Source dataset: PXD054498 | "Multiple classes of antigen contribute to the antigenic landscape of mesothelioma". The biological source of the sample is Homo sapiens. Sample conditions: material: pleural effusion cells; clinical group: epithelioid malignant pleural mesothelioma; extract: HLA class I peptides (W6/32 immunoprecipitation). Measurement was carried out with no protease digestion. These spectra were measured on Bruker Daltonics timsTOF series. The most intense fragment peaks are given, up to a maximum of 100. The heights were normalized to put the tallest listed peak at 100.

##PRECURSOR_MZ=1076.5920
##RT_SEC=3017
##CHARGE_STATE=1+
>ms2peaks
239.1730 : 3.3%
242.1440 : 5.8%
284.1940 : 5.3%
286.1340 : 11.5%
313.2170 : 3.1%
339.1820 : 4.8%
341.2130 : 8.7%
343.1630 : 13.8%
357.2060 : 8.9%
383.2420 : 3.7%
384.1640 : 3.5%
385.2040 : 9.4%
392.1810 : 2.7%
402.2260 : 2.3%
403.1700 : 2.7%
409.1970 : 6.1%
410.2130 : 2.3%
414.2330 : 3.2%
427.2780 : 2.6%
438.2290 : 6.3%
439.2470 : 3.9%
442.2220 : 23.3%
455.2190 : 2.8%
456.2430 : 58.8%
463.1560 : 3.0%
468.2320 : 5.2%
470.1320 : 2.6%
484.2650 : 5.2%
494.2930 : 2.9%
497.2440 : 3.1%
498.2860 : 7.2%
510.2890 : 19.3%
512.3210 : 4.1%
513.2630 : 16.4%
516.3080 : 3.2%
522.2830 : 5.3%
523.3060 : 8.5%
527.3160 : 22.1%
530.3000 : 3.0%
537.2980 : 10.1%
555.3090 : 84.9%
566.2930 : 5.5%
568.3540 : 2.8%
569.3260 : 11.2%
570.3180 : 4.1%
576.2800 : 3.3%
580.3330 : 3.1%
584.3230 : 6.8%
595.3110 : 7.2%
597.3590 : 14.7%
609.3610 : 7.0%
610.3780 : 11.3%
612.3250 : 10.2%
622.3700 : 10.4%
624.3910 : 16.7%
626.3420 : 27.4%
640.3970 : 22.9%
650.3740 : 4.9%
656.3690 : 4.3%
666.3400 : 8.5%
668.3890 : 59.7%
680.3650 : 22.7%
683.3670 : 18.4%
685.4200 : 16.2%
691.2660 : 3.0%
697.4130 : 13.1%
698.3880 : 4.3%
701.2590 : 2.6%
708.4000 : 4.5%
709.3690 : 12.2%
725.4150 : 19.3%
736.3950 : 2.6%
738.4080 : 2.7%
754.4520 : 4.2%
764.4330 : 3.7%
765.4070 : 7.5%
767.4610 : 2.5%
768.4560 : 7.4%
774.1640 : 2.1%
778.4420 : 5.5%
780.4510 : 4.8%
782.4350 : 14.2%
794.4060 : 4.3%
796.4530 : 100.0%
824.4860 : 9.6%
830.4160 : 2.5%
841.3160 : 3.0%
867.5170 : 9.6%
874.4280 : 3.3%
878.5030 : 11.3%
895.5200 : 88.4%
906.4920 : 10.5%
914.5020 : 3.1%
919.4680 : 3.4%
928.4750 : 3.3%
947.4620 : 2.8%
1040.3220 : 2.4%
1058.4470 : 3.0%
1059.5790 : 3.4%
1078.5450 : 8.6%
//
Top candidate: AVIGDVLQVY - 0.99
Modified residues: none
Chemical formula: C50H81N11O15
Calculated mass: 1075.5914 Da
Intensity explained: 52%
Backbone bonds with an ion: 8 of 9
Source protein: ATP-dependent RNA helicase DDX50 (DDX50, Q9BQ39)
Residues: 376-385
Order not fixed by the main ion series: A1-V2
Peak labels: 242.1440 int(LQ) | 284.1940 b3 | 286.1340 int(IGD) | 313.2170 a4 | 341.2130 b4 | 385.2040 int(VIGD) | 409.1970 y3 | 438.2290 b5-H2O | 456.2430 b5 | 522.2830 y4 | 527.3160 a6 | 537.2980 b6-H2O | 555.3090 b6 | 640.3970 a7 | 650.3740 b7-H2O | 668.3890 b7 | 736.3950 y6 | 768.4560 a8 | 778.4420 b8-H2O | 796.4530 b8 | 867.5170 a9 | 878.5030 b9-NH3 | 895.5200 b9 | 906.4920 y8 | 1059.5790 p-NH3